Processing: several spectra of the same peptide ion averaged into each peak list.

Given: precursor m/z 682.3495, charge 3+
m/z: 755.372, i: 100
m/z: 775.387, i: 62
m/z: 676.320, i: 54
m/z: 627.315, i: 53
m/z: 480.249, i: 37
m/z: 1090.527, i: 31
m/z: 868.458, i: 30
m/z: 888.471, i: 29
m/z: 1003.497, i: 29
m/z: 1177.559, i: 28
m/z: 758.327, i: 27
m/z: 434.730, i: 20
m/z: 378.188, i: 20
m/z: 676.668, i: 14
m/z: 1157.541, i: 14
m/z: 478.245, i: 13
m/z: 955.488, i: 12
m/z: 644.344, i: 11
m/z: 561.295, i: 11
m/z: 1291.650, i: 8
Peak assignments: 561.295 = y4, 676.320 = y5, 775.387 = y6, 888.471 = y7, 1003.497 = y8, 1090.527 = y9, 1177.559 = y10, 480.249 = b4, 627.315 = b5, 755.372 = b6, 378.188 = b6^2+, 868.458 = b7, 434.730 = b7^2+, 955.488 = b8, 478.245 = b8^2+, 1157.541 = b10, 676.668 = parent-17^3+
Likeliest peptide: HQTLFQLSSDLVDEVWK
Estimated confidence: high
Elemental formula: C93H141N23O29
Backbone bonds with an ion: 10 of 16

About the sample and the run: Sample origin: Zea mays. Fragmentation mode: CID.